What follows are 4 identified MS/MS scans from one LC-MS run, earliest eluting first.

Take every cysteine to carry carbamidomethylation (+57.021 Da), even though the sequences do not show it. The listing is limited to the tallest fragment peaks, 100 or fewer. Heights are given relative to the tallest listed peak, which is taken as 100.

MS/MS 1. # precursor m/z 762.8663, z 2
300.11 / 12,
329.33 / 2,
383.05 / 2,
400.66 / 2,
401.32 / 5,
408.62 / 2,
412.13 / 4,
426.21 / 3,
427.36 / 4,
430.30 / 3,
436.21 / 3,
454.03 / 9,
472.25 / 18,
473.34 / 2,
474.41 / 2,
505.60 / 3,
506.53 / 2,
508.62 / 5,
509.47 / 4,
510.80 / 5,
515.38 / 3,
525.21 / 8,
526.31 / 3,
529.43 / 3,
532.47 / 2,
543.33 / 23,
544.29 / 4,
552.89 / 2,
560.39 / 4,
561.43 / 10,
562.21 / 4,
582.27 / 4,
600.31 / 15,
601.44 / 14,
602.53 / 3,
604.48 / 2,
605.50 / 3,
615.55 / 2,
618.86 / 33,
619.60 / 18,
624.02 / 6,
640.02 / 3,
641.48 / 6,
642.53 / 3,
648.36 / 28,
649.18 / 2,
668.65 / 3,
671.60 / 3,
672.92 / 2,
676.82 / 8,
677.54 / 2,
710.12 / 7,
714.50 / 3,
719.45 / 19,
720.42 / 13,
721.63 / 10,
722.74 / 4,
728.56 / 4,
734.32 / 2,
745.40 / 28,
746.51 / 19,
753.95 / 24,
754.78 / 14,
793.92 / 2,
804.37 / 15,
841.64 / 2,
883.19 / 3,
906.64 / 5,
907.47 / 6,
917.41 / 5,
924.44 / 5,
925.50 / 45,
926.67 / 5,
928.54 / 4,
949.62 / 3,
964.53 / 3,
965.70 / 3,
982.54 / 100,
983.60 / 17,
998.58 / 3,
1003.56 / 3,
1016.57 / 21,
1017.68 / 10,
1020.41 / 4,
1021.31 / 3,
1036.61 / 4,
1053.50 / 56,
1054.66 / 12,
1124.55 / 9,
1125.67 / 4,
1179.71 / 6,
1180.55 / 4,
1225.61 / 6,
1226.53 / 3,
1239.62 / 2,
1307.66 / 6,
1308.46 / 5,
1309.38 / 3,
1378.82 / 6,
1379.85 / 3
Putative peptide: GDLDAAGPNLEGDFK(+6) (confidence 0.99)
Fragment annotation: [(300.11, "y2"), (401.32, "b4"), (472.25, "b5 or y4"), (525.21, "b6-H2O"), (526.31, "b6-H2O M+1"), (543.33, "b6"), (544.29, "b6 M+1"), (582.27, "b7-H2O"), (600.31, "b7"), (714.50, "y6"), (753.95, "p-H2O^2"), (924.44, "b10"), (925.50, "y8"), (926.67, "y8 M+1"), (964.53, "y9-H2O"), (982.54, "y9"), (983.60, "y9 M+1"), (1053.50, "y10 or b11"), (1124.55, "y11"), (1125.67, "y11 M+1"), (1225.61, "b13"), (1226.53, "b13 M+1"), (1239.62, "y12")]

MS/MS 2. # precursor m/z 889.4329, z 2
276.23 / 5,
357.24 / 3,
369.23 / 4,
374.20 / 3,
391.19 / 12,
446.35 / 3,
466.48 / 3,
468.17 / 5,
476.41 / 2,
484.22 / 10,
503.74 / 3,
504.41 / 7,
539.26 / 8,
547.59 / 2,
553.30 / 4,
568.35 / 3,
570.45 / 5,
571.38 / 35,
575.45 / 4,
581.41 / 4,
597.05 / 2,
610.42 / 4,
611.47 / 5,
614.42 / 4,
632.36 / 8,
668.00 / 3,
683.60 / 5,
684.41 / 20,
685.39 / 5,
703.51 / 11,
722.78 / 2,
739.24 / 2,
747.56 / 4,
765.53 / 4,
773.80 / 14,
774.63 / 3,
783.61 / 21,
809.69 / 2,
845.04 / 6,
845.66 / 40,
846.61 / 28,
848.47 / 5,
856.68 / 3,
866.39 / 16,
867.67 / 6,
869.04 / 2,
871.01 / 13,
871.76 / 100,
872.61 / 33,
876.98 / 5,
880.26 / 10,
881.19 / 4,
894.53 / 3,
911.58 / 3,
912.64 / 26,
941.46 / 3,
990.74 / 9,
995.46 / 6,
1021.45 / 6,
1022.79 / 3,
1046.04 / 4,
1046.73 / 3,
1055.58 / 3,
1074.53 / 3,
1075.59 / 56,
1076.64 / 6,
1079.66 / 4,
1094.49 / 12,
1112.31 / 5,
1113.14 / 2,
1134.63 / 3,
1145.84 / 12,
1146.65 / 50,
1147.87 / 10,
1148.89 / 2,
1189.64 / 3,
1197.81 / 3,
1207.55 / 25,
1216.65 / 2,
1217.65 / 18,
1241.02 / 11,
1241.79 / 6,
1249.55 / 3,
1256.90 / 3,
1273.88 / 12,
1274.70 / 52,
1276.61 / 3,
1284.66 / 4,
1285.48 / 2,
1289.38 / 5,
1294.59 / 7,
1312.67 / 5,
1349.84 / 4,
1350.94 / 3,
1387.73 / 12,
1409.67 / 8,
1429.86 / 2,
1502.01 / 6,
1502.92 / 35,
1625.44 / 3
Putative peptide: FQDLGAAYEVLSDSEK(+6) (confidence 0.99)
Fragment annotation: [(276.23, "b2"), (369.23, "y3"), (374.20, "b3-NH3"), (391.19, "b3"), (476.41, "a4"), (484.22, "y4"), (504.41, "b4"), (553.30, "y5-H2O"), (571.38, "y5"), (614.42, "b6-H2O"), (632.36, "b6"), (684.41, "y6"), (703.51, "b7"), (765.53, "y7-H2O"), (783.61, "y7"), (848.47, "b8-H2O"), (866.39, "b8"), (880.26, "p-H2O^2"), (894.53, "y8-H2O"), (912.64, "y8"), (995.46, "b9"), (1075.59, "y9"), (1094.49, "b10"), (1146.65, "y10"), (1189.64, "b11-H2O"), (1207.55, "b11"), (1217.65, "y11"), (1274.70, "y12"), (1276.61, "b12-H2O"), (1294.59, "b12"), (1387.73, "y13"), (1409.67, "b13"), (1502.92, "y14")]

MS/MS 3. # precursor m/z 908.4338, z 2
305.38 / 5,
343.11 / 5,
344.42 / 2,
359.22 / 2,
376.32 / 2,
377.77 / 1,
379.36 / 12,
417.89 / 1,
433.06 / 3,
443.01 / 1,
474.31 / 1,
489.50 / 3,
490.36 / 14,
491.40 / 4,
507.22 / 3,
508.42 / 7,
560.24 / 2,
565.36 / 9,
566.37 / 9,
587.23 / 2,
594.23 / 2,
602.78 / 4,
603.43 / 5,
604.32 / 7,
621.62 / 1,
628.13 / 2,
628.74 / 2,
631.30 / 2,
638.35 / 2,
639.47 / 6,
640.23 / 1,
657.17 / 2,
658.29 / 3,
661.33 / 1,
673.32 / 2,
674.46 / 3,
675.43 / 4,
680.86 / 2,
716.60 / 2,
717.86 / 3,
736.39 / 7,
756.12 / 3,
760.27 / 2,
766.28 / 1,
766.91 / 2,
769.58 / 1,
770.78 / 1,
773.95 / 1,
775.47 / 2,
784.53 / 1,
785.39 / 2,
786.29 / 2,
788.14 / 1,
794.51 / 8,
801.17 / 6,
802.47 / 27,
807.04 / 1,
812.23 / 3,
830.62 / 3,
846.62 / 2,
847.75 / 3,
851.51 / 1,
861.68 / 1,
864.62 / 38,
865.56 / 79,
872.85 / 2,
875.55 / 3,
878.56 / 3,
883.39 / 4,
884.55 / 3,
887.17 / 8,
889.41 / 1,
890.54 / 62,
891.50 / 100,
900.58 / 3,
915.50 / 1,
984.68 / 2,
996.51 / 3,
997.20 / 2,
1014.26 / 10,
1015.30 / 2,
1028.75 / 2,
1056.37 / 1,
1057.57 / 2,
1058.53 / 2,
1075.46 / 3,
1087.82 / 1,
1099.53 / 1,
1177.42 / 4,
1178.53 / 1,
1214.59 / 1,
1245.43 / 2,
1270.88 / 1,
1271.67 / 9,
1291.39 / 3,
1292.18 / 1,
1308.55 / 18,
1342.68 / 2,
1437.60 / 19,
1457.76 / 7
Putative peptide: NMIDAGDALIYMEPEK(+6) (confidence 0.99)
Fragment annotation: [(359.22, "b3"), (379.36, "y3"), (490.36, "y4-H2O"), (508.42, "y4"), (639.47, "y5"), (802.47, "y6"), (883.39, "b9-H2O"), (996.51, "b10-H2O"), (1014.26, "b10"), (1015.30, "b10 M+1"), (1177.42, "b11"), (1178.53, "b11 M+1"), (1271.67, "y11"), (1308.55, "b12"), (1342.68, "y12"), (1437.60, "b13"), (1457.76, "y13")]

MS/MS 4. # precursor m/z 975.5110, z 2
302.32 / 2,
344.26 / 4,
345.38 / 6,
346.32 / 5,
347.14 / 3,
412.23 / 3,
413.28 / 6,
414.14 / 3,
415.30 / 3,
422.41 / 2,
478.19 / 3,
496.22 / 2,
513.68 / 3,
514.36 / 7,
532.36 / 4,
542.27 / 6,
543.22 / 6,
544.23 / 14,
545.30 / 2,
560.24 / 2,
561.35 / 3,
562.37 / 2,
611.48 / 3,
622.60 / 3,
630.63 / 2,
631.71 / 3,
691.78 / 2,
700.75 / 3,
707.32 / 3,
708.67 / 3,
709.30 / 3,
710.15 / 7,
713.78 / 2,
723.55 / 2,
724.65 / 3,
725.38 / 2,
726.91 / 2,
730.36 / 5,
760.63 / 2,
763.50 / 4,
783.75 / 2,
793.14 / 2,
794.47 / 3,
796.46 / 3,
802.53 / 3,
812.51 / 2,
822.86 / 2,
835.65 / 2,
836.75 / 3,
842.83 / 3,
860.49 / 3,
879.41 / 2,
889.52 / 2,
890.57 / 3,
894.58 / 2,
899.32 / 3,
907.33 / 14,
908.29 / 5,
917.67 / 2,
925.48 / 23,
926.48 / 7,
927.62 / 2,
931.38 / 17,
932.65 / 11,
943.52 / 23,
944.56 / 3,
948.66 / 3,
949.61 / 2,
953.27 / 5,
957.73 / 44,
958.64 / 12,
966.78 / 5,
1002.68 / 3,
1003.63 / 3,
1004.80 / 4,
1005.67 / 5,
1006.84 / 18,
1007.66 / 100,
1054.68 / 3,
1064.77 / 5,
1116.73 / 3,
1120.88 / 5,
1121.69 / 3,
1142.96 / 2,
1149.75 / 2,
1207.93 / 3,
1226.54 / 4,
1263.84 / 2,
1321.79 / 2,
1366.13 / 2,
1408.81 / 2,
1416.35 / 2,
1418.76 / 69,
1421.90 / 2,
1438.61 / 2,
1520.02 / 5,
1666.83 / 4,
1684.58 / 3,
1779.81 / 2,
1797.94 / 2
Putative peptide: EGDETPNSIPADIVFVIK(+6) (confidence 0.99)
Fragment annotation: [(302.32, "b3"), (413.28, "b4-H2O"), (514.36, "b5-H2O"), (532.36, "b5"), (611.48, "y5"), (724.65, "y6"), (725.38, "b7-H2O"), (802.53, "a8"), (812.51, "b8-H2O"), (925.48, "b9-H2O"), (943.52, "b9"), (944.56, "b9 M+1"), (1007.66, "y9"), (1120.88, "y10"), (1121.69, "y10 M+1"), (1207.93, "y11"), (1226.54, "b12"), (1418.76, "y13"), (1438.61, "b14"), (1520.02, "y14"), (1666.83, "b16-H2O"), (1797.94, "b17")]

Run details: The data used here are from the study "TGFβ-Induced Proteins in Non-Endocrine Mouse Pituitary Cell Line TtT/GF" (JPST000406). The material is from Mus musculus. Peptides were generated by digestion with trypsin. The data come from LTQ Orbitrap. Expect fragment mass errors of up to 0.5 m/z.